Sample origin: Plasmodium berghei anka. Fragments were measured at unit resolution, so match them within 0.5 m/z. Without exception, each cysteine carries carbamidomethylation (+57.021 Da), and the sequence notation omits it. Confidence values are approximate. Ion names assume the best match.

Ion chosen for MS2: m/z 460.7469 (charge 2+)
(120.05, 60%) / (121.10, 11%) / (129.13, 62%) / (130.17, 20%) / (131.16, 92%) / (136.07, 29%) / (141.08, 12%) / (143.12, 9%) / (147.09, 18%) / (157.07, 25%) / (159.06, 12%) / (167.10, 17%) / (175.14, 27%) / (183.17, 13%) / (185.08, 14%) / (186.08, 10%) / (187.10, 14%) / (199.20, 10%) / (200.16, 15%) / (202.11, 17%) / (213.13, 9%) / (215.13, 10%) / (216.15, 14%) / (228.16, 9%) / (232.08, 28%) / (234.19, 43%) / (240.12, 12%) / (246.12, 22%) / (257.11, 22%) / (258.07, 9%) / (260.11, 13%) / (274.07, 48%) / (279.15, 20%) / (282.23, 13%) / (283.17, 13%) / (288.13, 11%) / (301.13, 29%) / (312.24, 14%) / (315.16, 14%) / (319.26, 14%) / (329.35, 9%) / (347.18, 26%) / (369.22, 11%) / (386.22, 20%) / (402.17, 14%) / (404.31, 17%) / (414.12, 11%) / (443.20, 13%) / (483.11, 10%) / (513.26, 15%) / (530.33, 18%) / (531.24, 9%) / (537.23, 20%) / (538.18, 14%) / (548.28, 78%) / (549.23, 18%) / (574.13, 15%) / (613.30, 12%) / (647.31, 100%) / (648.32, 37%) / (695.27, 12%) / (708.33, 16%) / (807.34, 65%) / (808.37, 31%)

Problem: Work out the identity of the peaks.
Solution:
y1-H2O 129.13
y1 147.09
y2 234.19
a2 246.12
b2 274.07
y3 347.18
y7 2+ 404.31
y5 548.28
y5 M+1 549.23
b5 574.13
y6 647.31
y6 M+1 648.32
y7 807.34
y7 M+1 808.37

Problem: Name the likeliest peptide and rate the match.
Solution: LCVSNISK (prob. 0.99)